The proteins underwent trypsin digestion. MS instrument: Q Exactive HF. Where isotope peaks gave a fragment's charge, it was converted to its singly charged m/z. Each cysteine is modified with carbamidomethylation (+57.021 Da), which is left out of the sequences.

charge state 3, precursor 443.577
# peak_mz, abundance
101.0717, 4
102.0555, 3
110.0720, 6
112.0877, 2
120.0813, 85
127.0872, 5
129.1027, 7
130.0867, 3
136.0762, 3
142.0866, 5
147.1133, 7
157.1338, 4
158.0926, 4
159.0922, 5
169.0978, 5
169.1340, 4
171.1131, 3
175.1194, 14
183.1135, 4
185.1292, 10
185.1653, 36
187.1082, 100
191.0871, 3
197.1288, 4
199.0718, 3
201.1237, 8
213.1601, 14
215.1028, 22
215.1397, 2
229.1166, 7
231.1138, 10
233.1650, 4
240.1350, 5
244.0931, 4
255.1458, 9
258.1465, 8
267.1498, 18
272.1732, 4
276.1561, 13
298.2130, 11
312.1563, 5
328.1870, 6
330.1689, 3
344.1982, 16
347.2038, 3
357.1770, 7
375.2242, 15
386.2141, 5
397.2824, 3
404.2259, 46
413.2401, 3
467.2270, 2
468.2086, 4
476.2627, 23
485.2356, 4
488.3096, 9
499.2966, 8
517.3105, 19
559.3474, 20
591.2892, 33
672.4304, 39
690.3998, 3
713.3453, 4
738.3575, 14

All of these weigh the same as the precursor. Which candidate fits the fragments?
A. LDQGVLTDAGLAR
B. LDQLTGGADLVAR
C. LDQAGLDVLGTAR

C

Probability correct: 99%
Ions assigned:
mz,ion
101.0717,immonium Q
112.0877,immonium R-NH3
158.0926,y1-NH3
175.1194,y1
201.1237,a2
229.1166,b2
347.2038,y3
357.1770,b3
386.2141,y4-H2O
404.2259,y4
467.2270,b5-H2O
468.2086,b5-NH3
485.2356,b5
499.2966,y5-H2O
517.3105,y5
713.3453,b7